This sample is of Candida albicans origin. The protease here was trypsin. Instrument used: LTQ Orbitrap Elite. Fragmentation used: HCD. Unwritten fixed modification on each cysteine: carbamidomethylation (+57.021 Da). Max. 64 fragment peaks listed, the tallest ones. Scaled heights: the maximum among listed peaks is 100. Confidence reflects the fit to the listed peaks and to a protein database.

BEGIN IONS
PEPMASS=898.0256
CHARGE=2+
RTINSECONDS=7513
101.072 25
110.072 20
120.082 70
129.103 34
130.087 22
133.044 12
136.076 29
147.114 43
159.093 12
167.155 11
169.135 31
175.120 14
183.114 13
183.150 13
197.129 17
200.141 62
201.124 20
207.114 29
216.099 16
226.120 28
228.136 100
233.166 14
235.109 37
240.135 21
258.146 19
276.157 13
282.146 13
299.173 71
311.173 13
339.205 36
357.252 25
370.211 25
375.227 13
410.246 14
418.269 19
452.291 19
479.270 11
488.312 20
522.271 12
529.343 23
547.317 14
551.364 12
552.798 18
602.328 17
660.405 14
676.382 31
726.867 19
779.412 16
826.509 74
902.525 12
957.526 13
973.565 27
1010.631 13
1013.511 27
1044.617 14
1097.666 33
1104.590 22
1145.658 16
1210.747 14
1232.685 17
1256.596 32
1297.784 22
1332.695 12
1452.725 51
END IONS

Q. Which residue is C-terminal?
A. Lysine (K).

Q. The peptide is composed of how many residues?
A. It has 17 residues.

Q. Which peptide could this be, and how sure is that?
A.
- NLAAQSLSLAPQILVEK	99%

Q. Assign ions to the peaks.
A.
| m/z | ion |
|---|---|
| 228.136 | b2 |
| 826.509 | y7 |
| 299.173 | b3 |
| 200.141 | a2 |
| 147.114 | y1 |
| 339.205 | internal PQI |
| 129.103 | y1-H2O |
| 1097.666 | y10 |
| 101.072 | immonium Q |
| 370.211 | b4 |
| 1297.784 | y12 |
| 130.087 | y1-NH3 |
| 488.312 | y4 |
| 452.291 | internal PQIL |
| 258.146 | y2-H2O |
| 1210.747 | y11 |
| 375.227 | y3 |
| 1010.631 | y9 |
| 276.157 | y2 |
| 282.146 | b3-NH3 |
Looks chimeric with: KPIHAEPPSFVEQSTAAEILETGIK [z=3] - y4 418.269, b6 676.382, y8 902.525, b9 957.526, y9 973.565, b10 1104.590, y12 1232.685, b12 1332.695